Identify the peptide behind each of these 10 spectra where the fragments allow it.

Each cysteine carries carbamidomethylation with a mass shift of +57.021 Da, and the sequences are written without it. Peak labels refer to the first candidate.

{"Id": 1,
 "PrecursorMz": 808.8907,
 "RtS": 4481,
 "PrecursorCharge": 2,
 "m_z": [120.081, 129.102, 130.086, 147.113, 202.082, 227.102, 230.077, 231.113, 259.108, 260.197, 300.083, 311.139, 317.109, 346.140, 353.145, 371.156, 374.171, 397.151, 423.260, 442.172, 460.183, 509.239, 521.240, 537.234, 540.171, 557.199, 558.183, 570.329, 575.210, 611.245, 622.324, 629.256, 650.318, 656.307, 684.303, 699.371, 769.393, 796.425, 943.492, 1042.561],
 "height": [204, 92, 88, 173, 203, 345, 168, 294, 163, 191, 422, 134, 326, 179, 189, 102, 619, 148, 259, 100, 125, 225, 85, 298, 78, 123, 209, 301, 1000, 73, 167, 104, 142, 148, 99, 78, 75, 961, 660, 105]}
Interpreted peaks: imm F (120.08); y1-H2O (129.10); y1-NH3 (130.09); y1 (147.11); internal SN (202.08); internal PE (227.10); internal ND (230.08); a2 (231.11); b2 (259.11); y2 (260.20); internal FY (311.14); internal SND (317.11); b3 (346.14); internal FPE (374.17); y3 (423.26); b4-H2O (442.17); b4 (460.18); internal FPEF (521.24); internal PEFY (537.23); b5-H2O (557.20); b5-NH3 (558.18); y4 (570.33); b5 (575.21); internal PEFYL (650.32); y5 (699.37); y6 (796.43); y7 (943.49); y8 (1042.56)
Assignment: [-17.0265]-QFSNDVFPEFYLK 0.99
PTMs: cyclisation to pyroglutamate on the N-terminus; Monoisotopic mass: 1615.7559 Da; Bonds covered: 11 of 12; Order not shown by the fragments: Q1-F2

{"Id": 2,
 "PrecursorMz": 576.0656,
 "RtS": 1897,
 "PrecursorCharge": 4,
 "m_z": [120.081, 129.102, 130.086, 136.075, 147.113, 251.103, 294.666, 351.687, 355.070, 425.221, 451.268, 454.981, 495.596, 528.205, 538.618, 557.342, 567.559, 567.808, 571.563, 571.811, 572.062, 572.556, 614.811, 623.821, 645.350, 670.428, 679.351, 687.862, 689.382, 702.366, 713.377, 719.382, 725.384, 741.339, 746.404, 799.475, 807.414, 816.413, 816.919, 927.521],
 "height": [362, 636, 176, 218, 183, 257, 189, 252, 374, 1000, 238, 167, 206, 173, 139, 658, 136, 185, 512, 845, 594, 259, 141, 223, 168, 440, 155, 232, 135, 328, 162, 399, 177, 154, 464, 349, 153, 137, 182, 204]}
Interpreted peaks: y1-H2O (129.10); y1-NH3 (130.09); y1 (147.11); b5 (557.34); parent-H2O^4 (571.56); parent-NH3^4 (571.81); parent-NH3^4 iso1 (572.06); y11-H2O^2 (614.81); y11^2 (623.82); b6 (670.43); y12-NH3^2 (679.35); y12^2 (687.86); y6 (689.38); y7 (746.40); b7 (799.48); y14-H2O^2 (807.41); y14^2 (816.41); y14^2 iso1 (816.92); b8 (927.52)
Assignment: RIISSIEQKEENKGGEDKLK 0.90
PTMs: none; Monoisotopic mass: 2300.2336 Da; Bonds covered: 8 of 19; Order not shown by the fragments: R1-S5, E10-K13, G15-L19

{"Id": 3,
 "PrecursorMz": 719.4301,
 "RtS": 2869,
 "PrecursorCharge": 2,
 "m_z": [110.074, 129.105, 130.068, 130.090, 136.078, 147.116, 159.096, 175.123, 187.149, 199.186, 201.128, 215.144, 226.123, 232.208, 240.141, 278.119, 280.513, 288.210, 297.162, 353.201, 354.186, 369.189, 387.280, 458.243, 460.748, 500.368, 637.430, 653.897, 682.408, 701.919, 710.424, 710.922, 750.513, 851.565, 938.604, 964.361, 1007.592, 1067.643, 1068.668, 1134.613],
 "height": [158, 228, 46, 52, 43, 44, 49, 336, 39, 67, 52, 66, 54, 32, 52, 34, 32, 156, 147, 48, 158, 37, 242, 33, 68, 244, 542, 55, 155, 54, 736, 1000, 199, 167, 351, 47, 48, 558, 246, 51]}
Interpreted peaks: imm H (110.07); b8-NH3^2 (460.75); parent-NH3^2 (710.42); parent-NH3^2 iso1 (710.92); y6 (750.51)
Assignment: IQKESTLHLVLR as its M+1 isotope 0.50

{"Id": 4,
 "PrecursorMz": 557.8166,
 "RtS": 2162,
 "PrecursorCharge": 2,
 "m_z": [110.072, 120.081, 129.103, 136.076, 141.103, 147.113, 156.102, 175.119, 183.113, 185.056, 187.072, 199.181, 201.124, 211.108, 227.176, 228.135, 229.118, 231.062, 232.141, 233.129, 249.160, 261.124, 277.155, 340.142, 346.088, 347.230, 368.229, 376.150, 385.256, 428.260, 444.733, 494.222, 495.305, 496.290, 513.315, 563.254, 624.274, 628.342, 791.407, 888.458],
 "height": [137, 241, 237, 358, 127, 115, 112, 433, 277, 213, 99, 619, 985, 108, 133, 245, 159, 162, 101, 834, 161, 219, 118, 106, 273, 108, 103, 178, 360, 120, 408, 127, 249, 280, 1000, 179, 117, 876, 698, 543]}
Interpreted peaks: imm Y (136.08); y1 (175.12); a2 (199.18); b2 (227.18); internal PY-CO (233.13); internal PY (261.12); y3-NH3 (368.23); internal PYD (376.15); y3 (385.26); y7^2 (444.73); y4-H2O (495.31); y4-NH3 (496.29); y4 (513.32); y5 (628.34); y6 (791.41); y7 (888.46)
Assignment: ILPYDQPLR 0.99
PTMs: none; Monoisotopic mass: 1113.6182 Da; Bonds covered: 6 of 8; Order not shown by the fragments: P7-L8

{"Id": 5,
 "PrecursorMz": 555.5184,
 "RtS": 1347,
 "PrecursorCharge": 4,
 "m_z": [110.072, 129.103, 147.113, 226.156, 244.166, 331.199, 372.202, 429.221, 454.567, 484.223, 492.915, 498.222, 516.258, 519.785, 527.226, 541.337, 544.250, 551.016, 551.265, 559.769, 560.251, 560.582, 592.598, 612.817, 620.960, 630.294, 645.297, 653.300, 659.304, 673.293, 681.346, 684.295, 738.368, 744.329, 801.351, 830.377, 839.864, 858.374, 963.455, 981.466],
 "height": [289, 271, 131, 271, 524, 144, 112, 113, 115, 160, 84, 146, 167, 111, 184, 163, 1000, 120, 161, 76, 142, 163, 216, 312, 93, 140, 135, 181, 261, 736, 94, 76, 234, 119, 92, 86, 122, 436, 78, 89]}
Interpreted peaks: imm H (110.07); y1-H2O (129.10); y1 (147.11); y2-H2O (226.16); y2 (244.17); y3 (331.20); b3 (372.20); b4 (429.22); y12^3 (454.57); b10^2 (498.22); y15^3 (516.26); y9^2 (519.79); b5-NH3 (527.23); y5 (541.34); b5 (544.25); parent-H2O^4 (551.02); parent-NH3^4 (551.27); b16^3 (560.25); b16^3 iso1 (560.58); b17^3 (592.60); y11^2 (612.82); b18^3 (630.29); a6 (645.30); b19^3 (659.30); b6 (673.29); y12^2 (681.35); y14^2 (738.37); b7 (744.33); b8 (801.35); a9 (830.38); b16^2 (839.86); b9 (858.37)
Assignment: RSQGDEAGGHGEDRPEPLSPK 0.99
PTMs: none; Monoisotopic mass: 2218.0363 Da; Bonds covered: 14 of 20; Order not shown by the fragments: R1-Q3, G11-E12, D13-E16

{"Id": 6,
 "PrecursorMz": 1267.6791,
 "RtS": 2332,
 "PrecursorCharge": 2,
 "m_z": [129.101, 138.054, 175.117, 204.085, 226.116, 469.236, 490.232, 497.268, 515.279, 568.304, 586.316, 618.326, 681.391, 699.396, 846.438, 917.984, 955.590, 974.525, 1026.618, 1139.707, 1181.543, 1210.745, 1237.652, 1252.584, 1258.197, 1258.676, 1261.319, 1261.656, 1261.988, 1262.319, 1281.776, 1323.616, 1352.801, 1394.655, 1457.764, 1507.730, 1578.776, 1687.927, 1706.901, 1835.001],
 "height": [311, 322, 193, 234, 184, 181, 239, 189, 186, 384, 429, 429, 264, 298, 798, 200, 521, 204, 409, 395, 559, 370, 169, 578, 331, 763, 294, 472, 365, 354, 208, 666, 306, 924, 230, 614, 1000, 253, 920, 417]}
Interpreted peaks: y1 (175.12); b3-H2O (226.12); y4 (490.23); b6-H2O (497.27); b6 (515.28); b7-H2O (568.30); b7 (586.32); y5 (618.33); b8-H2O (681.39); b8 (699.40); y7 (846.44); y17^2 (917.98); b10 (955.59); y18^2 (974.53); b11 (1026.62); b12 (1139.71); y10 (1181.54); b13 (1210.75); y11 (1252.58); parent-NH3^2 (1258.68); b14 (1281.78); y12 (1323.62); b15 (1352.80); y13 (1394.66); y14 (1507.73); y15 (1578.78); b18 (1687.93)
Assignment: SGVSLAALKKALAAAGYDVEKNNSR as its M+1 isotope 0.90
PTMs: none; Monoisotopic mass: 2532.3660 Da; Bonds covered: 13 of 24; Order not shown by the fragments: S1-A6, G16-D18, V19-E20, N22-S24

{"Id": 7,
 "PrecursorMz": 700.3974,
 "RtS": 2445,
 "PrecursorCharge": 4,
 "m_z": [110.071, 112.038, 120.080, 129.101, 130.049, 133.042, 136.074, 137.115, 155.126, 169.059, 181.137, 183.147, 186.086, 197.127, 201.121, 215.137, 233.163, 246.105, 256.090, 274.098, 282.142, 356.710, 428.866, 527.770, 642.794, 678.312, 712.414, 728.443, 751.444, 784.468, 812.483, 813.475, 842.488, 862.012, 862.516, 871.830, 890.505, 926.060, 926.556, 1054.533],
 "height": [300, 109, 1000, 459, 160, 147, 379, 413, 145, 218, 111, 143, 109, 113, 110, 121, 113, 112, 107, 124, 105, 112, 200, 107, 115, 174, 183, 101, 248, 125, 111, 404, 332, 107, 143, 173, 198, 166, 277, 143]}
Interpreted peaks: y1-H2O (129.10); b1 (130.05); b2-H2O (169.06); a3 (246.11); b3-H2O (256.09); b3 (274.10); y20^3 (751.44); y21^3 (784.47); y14^2 (812.48); y22^3 (813.48); y23^3 (842.49); y15^2 (862.01); y15^2 iso1 (862.52); y25^3 (890.51); y16^2 (926.06); y16^2 iso1 (926.56)
Assignment: [+42.0106]-SGSSSVAAMKKVVQQLRLEAGLNRVK 0.90
PTMs: acetylation on the N-terminus; Monoisotopic mass: 2797.5596 Da; Bonds covered: 8 of 25; Order not shown by the fragments: G2-S3, A7-K10, V13-K26

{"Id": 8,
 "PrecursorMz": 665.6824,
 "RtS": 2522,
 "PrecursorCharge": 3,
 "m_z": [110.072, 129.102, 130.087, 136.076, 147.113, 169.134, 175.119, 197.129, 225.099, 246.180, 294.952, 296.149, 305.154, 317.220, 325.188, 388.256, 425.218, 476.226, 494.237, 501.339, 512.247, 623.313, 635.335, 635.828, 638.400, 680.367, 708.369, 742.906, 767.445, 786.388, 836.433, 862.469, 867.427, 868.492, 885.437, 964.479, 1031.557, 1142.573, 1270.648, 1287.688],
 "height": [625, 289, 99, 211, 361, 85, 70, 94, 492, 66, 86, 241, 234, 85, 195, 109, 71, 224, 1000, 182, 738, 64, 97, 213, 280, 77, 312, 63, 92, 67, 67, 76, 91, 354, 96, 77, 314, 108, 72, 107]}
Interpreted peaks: imm H (110.07); y1-H2O (129.10); y1-NH3 (130.09); imm Y (136.08); y1 (147.11); internal PV-CO (169.13); internal PV (197.13); b2 (225.10); y2 (246.18); b6-H2O^2 (296.15); b6^2 (305.15); y3 (317.22); internal PVQ (325.19); y4 (388.26); b4 (425.22); b5-H2O (494.24); y5 (501.34); b5 (512.25); y11-H2O^2 (635.34); y11-NH3^2 (635.83); y6 (638.40); b7 (708.37); y7 (767.45); b8 (836.43); y8 (868.49); b9 (964.48); y9 (1031.56); y11-NH3 (1270.65)
Assignment: HSSLSPVQQYTEHLAAVK 0.99
PTMs: none; Monoisotopic mass: 1994.0221 Da; Bonds covered: 15 of 17; Order not shown by the fragments: H1-S2, S3-L4

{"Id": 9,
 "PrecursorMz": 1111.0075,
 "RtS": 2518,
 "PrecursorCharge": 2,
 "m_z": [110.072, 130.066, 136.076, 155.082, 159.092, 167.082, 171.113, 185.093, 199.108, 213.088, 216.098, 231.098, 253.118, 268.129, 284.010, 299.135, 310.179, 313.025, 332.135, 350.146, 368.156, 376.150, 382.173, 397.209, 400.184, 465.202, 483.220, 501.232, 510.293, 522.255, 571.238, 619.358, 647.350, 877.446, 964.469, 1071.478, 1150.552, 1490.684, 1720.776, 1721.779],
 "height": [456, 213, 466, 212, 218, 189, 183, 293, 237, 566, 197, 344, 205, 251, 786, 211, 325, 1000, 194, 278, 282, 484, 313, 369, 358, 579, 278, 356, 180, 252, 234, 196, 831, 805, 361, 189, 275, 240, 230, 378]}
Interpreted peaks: imm H (110.07); internal PG (155.08); imm W (159.09); internal PS-H2O (167.08); a2 (171.11); internal PS (185.09); b2 (199.11); y2-H2O (213.09); internal NT (216.10); y2 (231.10); b3-H2O (268.13); internal PSN (299.14); y3-H2O (350.15); y3 (368.16); b4-H2O (382.17); internal PGLE (397.21); b4 (400.18); b5-H2O (483.22); b5 (501.23); internal PGLEL (510.29); internal PSAEAD (571.24); internal PGLELH (647.35); y8 (877.45); y9 (964.47); b11 (1071.48); y10 (1150.55); y16 (1720.78); y16 iso1 (1721.78)
Assignment: TPSNTPSAEADWSPGLELHPD 0.90
PTMs: none; Monoisotopic mass: 2219.9971 Da; Bonds covered: 8 of 20; Order not shown by the fragments: T1-P2, S3-N4, P6-D11, P14-L18, P20-D21

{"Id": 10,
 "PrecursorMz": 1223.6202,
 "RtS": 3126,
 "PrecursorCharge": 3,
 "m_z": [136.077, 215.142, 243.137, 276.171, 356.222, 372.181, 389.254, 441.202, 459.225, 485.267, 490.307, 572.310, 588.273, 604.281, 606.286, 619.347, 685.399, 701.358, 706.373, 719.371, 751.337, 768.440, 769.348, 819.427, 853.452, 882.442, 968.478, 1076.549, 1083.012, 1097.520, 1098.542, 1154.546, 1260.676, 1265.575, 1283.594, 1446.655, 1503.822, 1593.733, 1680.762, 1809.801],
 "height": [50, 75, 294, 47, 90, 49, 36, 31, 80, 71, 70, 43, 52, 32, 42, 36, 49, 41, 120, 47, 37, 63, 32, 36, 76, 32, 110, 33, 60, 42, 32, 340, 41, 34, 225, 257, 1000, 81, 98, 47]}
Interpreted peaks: imm Y (136.08); internal TL (215.14); internal IE (243.14); y2 (276.17); internal IEI (356.22); internal EIE (372.18); y3 (389.25); internal IEIE (485.27); y4 (490.31); y5 (619.35); y6 (706.37); y7 (853.45); y8 (968.48); y18^2 (1083.01); y9 (1097.52); y10 (1154.55); y11-H2O (1265.58); y11 (1283.59); y12 (1446.66); y13 (1593.73); y14 (1680.76); y15 (1809.80)
Assignment: [+42.0106]-KAKRALSSQHQARIEIESFYEGEDFSETLTR 0.98
PTMs: acetylation on the N-terminus; Monoisotopic mass: 3667.8231 Da; Bonds covered: 15 of 30; Order not shown by the fragments: K1-R13, I14-I16, T30-R31

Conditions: Source organism: Homo sapiens. Peptides were fragmented with HCD.